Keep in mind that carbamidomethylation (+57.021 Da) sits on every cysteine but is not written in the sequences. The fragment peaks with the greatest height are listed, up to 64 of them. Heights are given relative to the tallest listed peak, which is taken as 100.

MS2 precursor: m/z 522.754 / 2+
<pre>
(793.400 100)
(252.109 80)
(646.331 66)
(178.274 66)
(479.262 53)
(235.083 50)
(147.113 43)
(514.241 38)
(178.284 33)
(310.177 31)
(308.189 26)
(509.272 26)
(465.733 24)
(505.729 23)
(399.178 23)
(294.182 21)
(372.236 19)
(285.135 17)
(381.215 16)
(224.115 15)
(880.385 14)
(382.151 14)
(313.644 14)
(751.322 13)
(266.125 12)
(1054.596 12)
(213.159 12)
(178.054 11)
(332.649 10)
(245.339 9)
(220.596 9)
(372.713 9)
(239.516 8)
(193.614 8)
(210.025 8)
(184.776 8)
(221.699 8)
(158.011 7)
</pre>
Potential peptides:
1. NHFHQSFK - 0.99
Modifications: none
Matched intensity: 61%
Bonds covered: 7 of 7
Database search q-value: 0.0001
Peaks accounted for: 147.11 y1, 224.12 a2, 235.08 b2-NH3, 252.11 b2, 266.13 HQ internal, 285.14 HF internal, 294.18 y2, 332.65 b5^2+, 381.22 y3, 382.15 b3-NH3, 399.18 b3, 465.73 y7^2+, 509.27 y4, 514.24 precursor-NH3^2+, 646.33 y5, 751.32 b6, 793.40 y6, 880.39 b7-H2O

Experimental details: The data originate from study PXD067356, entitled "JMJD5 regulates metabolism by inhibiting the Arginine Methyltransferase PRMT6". The study covers Homo sapiens and Mus musculus. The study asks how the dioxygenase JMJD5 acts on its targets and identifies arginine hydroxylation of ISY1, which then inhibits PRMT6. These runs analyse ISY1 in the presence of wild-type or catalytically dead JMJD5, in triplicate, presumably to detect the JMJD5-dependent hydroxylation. Conditions of this sample: genotype: JMJD5 wild type. Peptides were produced with trypsin as the protease. The instrument was Orbitrap Fusion Lumos, and the fragmentation method was HCD.